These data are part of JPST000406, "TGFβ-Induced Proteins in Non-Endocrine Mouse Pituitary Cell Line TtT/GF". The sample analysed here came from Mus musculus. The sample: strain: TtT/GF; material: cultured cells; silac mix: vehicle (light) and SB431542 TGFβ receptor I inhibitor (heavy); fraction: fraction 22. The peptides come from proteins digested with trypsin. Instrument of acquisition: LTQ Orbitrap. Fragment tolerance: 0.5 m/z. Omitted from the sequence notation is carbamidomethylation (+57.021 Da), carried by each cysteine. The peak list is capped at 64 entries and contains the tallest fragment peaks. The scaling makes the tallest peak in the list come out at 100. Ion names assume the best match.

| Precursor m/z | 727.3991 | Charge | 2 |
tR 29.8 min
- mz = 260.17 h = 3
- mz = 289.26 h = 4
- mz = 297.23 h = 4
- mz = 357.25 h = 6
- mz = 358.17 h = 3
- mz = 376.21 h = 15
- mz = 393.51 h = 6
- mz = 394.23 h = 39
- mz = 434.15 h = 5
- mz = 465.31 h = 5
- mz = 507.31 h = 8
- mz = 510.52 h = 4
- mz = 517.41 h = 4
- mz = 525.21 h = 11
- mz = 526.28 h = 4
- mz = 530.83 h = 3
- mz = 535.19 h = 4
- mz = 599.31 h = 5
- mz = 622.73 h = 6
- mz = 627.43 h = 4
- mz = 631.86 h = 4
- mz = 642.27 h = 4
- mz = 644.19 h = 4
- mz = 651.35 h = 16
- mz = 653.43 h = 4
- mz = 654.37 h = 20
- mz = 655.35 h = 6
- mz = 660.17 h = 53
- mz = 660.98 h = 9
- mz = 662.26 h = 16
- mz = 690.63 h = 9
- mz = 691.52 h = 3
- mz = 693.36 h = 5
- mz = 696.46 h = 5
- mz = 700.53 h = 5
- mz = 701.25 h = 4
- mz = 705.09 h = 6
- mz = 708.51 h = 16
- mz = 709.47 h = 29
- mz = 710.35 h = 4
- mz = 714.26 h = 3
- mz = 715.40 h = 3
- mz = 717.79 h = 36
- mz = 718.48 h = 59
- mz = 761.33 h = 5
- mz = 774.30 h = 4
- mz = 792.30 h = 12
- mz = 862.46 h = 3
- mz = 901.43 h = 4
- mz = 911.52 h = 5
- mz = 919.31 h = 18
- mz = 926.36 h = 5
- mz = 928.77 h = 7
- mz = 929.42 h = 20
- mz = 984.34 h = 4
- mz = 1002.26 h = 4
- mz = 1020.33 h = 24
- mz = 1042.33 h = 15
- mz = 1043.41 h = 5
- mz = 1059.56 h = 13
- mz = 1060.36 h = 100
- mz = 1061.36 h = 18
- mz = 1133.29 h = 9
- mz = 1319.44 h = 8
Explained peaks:
* 297.23 = y3
* 394.23 = y4
* 525.21 = y5
* 662.26 = y6
* 761.33 = y7
* 862.46 = y8
* 919.31 = y9
* 1020.33 = y10
* 1133.29 = y11
* 631.86 = y12^2+
* 1319.44 = y13
* 660.17 = y13^2+
* 434.15 = b4
* 535.19 = b5
* 693.36 = b7
* 792.30 = b8
* 929.42 = b9
* 1060.36 = b10
* 376.21 = y4-H2O
* 644.19 = y6-H2O
* 1002.26 = y10-H2O
* 774.30 = b8-H2O
* 1042.33 = b10-H2O
* 507.31 = a5 or y5-H2O
* 651.35 = b13^2+ or y13-H2O^2+
* 718.48 = precursor-H2O^2+
* 526.28 = y5 isotope
* 1061.36 = b10 isotope
Rank 1: K(+6.02)GEITGTVHMPSGK(+6.02)
Confidence: almost certain, 99%
Elemental formula: C49[13C]12H104N18O20S; Calculated mass: 1452.7798 Da; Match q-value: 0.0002; Source protein: Filamin-B (Flnb, Q80X90); Position in protein: 1757-1770; Organism: Mus musculus; Precursor neutral mass: 1452.784 Da; Order not fixed by the main ion series: S12-K14